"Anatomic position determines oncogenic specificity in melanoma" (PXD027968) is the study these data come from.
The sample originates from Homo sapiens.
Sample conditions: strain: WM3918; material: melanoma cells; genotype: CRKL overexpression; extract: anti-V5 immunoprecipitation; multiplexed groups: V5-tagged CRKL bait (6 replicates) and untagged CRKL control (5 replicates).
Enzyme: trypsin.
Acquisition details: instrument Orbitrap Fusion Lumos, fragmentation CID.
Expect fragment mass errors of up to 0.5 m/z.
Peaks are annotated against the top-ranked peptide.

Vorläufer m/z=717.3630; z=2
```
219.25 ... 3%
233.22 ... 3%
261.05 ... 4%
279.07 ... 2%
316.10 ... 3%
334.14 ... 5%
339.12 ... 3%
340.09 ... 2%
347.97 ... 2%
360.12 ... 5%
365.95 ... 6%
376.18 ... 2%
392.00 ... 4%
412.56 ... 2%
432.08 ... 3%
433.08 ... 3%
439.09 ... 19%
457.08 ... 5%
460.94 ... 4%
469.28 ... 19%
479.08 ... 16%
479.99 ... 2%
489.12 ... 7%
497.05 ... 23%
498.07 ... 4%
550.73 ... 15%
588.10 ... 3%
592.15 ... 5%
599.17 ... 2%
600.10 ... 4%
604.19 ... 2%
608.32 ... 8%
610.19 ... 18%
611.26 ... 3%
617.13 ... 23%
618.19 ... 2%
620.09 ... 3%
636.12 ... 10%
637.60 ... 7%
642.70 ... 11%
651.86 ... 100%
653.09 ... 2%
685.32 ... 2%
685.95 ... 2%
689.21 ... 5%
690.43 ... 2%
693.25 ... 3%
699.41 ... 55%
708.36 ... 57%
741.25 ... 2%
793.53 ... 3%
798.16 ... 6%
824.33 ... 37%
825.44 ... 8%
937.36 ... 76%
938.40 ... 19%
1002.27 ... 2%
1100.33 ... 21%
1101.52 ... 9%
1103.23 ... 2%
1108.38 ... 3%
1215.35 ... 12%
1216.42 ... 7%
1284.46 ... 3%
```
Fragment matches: 334.14 is y3 | 432.08 is b2 | 479.08 is y4-H2O | 479.99 is y4-H2O 13C | 489.12 is b3 | 497.05 is y4 | 498.07 is y4 13C | 592.15 is y5-H2O | 610.19 is y5 | 611.26 is y5 13C | 636.12 is b4 | 693.25 is b5 | 708.36 is prec-H2O²⁺ | 741.25 is y6 | 798.16 is y7 | 824.33 is b6 | 825.44 is b6 13C | 937.36 is b7 | 938.40 is b7 13C | 1002.27 is y9 | 1100.33 is b8 | 1101.52 is b8 13C | 1215.35 is b9 | 1216.42 is b9 13C | 1284.46 is b10-H2O
Assignment: (+229.16)-TTGFGMIYDSL
Assignment confidence: 99%
Modified residues: a TMT 6/10/11-plex tag on the N-terminus | Formula: C62[13C]4H101N12[15N]O20S | Error: +0.2 ppm | Share of listed intensity explained: 51% | Bond coverage: 8 of 10 | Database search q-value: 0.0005 | Taxon: Homo sapiens | Observed mass: 1432.711 Da | Termini: one end was not made by the enzyme | Order not shown by the fragments: T1-T2, S10-L11